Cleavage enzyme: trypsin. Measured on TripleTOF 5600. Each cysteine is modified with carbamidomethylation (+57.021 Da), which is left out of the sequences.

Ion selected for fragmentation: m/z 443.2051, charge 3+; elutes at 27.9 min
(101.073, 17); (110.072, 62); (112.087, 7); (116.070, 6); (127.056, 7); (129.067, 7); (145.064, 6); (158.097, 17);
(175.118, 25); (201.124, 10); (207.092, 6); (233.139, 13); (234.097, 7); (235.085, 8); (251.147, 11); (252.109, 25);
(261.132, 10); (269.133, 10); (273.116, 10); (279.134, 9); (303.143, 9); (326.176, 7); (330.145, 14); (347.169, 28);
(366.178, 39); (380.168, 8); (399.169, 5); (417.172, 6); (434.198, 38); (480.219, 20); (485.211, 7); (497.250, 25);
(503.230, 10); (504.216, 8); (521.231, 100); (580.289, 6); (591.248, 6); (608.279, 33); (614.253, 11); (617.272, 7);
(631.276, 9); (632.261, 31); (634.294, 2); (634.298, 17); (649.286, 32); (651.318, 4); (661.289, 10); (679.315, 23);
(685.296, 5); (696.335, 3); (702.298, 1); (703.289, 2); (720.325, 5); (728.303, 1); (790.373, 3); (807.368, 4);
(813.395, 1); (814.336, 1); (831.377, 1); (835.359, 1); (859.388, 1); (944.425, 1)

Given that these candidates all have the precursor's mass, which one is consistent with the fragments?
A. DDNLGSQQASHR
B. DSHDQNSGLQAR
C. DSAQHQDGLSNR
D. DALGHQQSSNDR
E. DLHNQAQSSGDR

E
Looking at matched b and y ions, we get 2 for A, 1 for B, 1 for C, 1 for D and 11 for E.

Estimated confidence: 99%
Fragment matches: 110.072 = imm(H), 112.087 = imm(R-NH3), 175.118 = y1, 201.124 = a2, 251.147 = int. LH, 252.109 = y5-H2O++, 273.116 = y2-NH3, 330.145 = y3-NH3, 347.169 = y3, 366.178 = b3, 380.168 = int. HNQ, 417.172 = y4-NH3, 434.198 = y4, 480.219 = b4, 521.231 = y5, 591.248 = b5-NH3, 608.279 = b5, 631.276 = y6-H2O, 632.261 = y6-NH3, 649.286 = y6, 651.318 = a6, 679.315 = b6, 703.289 = y7-NH3, 720.325 = y7, 807.368 = b7, 944.425 = y9-H2O